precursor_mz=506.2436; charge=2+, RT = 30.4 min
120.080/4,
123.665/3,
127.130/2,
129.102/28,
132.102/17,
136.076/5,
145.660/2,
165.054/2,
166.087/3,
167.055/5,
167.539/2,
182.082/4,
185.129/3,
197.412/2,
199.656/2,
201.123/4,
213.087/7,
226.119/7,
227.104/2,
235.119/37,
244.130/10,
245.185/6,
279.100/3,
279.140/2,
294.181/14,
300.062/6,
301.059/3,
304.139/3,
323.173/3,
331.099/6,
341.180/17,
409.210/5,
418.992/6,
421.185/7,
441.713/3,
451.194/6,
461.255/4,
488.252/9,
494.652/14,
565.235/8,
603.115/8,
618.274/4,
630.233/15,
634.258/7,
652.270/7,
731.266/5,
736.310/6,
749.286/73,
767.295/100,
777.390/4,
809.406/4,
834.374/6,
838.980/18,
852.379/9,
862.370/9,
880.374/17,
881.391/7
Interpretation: HPSENSDIL, 99%
Chemical formula: C42H66N12O17 | Calculated monoisotopic mass: 1010.4669 Da | Backbone bonds with an ion: 6 of 8 | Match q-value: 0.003 | Source protein: Coiled-coil domain-containing protein 110 (CCDC110, Q8TBZ0) | Location: 186-194 | Organism: Homo sapiens | Measured neutral mass: 1010.473 Da
Marked peaks: 132.102: y1, 235.119: b2, 245.185: y2, 304.139: b3-H2O, 451.194: b4, 565.235: b5, 630.233: internal-PSENSD, 634.258: b6-H2O, 652.270: b6, 749.286: b7-H2O, 767.295: b7, 852.379: a8, 862.370: b8-H2O, 880.374: b8

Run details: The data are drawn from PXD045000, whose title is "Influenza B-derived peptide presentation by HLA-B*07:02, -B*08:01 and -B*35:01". The sample under study is from Homo sapiens. Sample conditions: strain: C1R.B*35:01; material: B-lymphoblastoid cells; genotype: transfected with HLA-B*35:01; treatment: uninfected; extract: HLA class I peptides immunopurified with W6/32 antibody; fraction: pool 3. Digestion: none; peptides measured without protease treatment. Recorded on Q Exactive.